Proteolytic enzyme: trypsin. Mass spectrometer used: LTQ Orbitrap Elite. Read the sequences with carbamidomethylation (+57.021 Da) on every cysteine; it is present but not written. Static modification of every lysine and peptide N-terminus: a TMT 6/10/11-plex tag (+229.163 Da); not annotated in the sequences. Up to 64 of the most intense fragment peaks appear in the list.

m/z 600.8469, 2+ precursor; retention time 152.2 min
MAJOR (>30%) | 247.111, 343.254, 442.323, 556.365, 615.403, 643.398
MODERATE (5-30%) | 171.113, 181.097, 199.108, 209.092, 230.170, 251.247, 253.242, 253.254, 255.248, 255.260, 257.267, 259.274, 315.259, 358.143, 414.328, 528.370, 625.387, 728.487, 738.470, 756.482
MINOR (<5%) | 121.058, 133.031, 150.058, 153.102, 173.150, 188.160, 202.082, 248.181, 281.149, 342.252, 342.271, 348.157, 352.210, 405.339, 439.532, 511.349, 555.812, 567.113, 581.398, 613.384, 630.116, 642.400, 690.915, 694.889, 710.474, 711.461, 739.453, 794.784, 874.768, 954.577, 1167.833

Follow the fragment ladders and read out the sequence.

Precursor m/z 600.8469, charge 2+, neutral mass 1199.679 Da.

For the y series, read from the C-terminus and start from water plus a proton (19.018):
y1 150.058: +131.040 = M
y2 247.111: +97.053 = P
y3 348.157: +101.046 = T
Interval from the last y ion to the full peptide (MH+): 852.53 = a gap (residues unknown)

b series, N-terminal residue first, counted from a proton (1.007):
b1 343.254: +342.247 = L/I with the terminal +229.16
b2 442.323: +99.069 = V
b3 556.365: +114.042 = N
b4 643.398: +87.033 = S
b5 756.482: +113.084 = L/I
b7 954.577: +198.095 = a gap that fits P + T (order open)
What remains between the final b ion and the whole peptide (MH+, less water)? 228.10 = a gap that fits D + L/I, or E + V, or M + P, or N + N (order open)

b 756.482 plus y 348.157 differs from the neutral mass plus two protons by 97.05 = P

The matching peptide is LVNSLPTPM; 1199.679 Da is its calculated mass. The masses do not tell L from I, so that choice is not read from the ladders.

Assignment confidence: near certain
Interpreted peaks: 150.058 = y1+, 171.113 = internal PT-CO, 181.097 = internal PT-H2O, 199.108 = internal PT, 202.082 = internal NS, 230.170 = whole tag, 247.111 = y2+, 315.259 = a1+, 343.254 = b1+, 348.157 = y3+, 414.328 = a2+, 442.323 = b2+, 528.370 = a3+, 556.365 = b3+, 615.403 = a4+, 625.387 = b4-H2O+, 643.398 = b4+, 728.487 = a5+, 738.470 = b5-H2O+, 739.453 = b5-NH3+, 756.482 = b5+, 954.577 = b7+